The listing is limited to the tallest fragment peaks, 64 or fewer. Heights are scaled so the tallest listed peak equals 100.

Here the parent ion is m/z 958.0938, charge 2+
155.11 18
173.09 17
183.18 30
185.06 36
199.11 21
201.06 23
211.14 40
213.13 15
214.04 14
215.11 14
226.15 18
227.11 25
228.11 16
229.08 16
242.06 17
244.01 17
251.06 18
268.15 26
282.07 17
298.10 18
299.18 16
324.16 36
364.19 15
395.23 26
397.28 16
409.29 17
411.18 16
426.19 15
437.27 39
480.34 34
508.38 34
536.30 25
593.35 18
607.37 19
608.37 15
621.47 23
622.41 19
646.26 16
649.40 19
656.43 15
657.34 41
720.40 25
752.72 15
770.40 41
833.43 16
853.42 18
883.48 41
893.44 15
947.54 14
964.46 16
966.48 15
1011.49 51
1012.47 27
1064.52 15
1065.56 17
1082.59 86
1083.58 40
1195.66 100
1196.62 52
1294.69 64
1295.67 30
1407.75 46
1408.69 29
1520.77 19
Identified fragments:
y2 +LR[+10.0083]: 298.10
y5 +NMN: 657.34
y6 +I: 770.40
y7 +L: 883.48
y8 +Q: 1011.49
y9 +A: 1082.59
y10 +L: 1195.66
y11 +V: 1294.69
y12 +L: 1407.75
y13 +L: 1520.77
b3 +LAP: 282.07
b4 +L: 395.23
b5 +L: 508.38
b6 +L: 621.47
b7 +V: 720.40
b8 +L: 833.43
y9-H2O: 1064.52
y9-NH3: 1065.56
a5: 480.34
a6: 593.35
y1 or b2: 185.06
y8 M+1: 1012.47
y9 M+1: 1083.58
y10 M+1: 1196.62
y11 M+1: 1295.67
y12 M+1: 1408.69
Proposed sequence: LAPLLLVLAQLINMNLR[+10.0083] (confidence 99%)
Theoretical neutral mass: 1914.1728 Da
Precursor mass error: +0.1 ppm
From protein: UDP-glucose:glycoprotein glucosyltransferase 1 (UGGT1, Q9NYU2)
Taxon: Homo sapiens
Order not shown by the fragments: L1-P3, N13-N15, L16-R17

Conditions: The sample was prepared from Homo sapiens. Spectrometer: Orbitrap Fusion. Fragment masses are of low resolution, good to about 0.5 m/z.